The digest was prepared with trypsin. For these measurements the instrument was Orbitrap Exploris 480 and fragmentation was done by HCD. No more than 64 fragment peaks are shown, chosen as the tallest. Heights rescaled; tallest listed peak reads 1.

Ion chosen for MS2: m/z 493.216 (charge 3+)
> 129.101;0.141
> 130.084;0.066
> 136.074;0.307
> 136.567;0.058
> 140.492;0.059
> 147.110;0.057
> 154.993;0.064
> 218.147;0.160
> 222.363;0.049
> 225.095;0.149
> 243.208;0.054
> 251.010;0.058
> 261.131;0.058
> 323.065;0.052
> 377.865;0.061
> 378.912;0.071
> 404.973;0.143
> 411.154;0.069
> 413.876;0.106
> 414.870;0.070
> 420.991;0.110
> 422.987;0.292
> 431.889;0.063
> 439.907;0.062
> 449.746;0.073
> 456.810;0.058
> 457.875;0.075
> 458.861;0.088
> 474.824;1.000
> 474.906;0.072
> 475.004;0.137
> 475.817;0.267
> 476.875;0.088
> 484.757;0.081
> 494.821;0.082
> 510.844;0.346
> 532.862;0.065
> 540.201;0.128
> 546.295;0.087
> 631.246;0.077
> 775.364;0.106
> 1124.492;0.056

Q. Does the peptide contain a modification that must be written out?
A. No, none to report.

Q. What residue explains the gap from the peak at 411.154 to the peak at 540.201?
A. Gap 129.047: glutamate (E), residue mass 129.043.

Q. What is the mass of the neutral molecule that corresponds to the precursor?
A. The m/z less the proton mass (1.00728), all multiplied by 3, is 1476.626 Da.

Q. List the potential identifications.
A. HSEGEYNDGRDAK (prob. 99%)

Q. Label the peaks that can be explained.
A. 136.074 (imm Y); 218.147 (y2); 225.095 (b2); 129.101 (y1-H2O); 540.201 (b5); 775.364 (y7); 546.295 (y5); 411.154 (b4); 130.084 (y1-NH3); 147.110 (y1); 1124.492 (y10)

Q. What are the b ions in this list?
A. b2, b4 and b5.

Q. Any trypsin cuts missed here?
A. Number missed: 1, directly after R10.

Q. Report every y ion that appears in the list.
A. y1, y2, y5, y7 and y10.